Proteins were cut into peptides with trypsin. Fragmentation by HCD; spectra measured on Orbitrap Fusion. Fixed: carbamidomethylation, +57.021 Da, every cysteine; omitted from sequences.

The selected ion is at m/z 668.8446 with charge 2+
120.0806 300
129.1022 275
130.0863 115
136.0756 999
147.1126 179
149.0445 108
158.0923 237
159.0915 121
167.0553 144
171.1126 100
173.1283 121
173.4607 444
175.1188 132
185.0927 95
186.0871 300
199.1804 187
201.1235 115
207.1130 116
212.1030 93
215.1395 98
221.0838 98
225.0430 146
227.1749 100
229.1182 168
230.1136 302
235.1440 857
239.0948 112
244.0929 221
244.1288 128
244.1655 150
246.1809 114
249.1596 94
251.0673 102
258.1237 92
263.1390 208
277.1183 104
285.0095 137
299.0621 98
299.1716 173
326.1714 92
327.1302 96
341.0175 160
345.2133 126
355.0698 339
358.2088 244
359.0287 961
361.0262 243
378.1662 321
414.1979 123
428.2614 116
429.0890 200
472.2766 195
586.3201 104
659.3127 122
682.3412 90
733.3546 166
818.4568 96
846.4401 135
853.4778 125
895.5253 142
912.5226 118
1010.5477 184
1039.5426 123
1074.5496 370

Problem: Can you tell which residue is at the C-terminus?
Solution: Lysine, written K.

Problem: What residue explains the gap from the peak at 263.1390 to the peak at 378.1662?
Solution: Here the gap is 115.0272, a match for aspartate (D) with its residue mass of 115.0269.

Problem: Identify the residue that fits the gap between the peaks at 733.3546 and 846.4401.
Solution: They sit 113.0855 apart, and that matches leucine or isoleucine (L/I) (residue mass 113.0841).

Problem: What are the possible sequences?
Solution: YVDLIM(+15.99)NPEVK 0.99

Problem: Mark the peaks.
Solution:
136.08	imm. Y
235.14	a2
1074.55	y9
378.17	b3
129.10	y1-H2O
263.14	b2
472.28	y4
1010.55	y9-CH4SO
147.11	y1
733.35	y6
895.53	y8-CH4SO
846.44	y7
130.09	y1-NH3
246.18	y2
586.32	y5
326.17	int(PEV)

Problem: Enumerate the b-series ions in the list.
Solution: b2 and b3.

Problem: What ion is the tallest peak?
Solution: m/z 136.0756 corresponds to imm. Y, i.e. the immonium ion of tyrosine.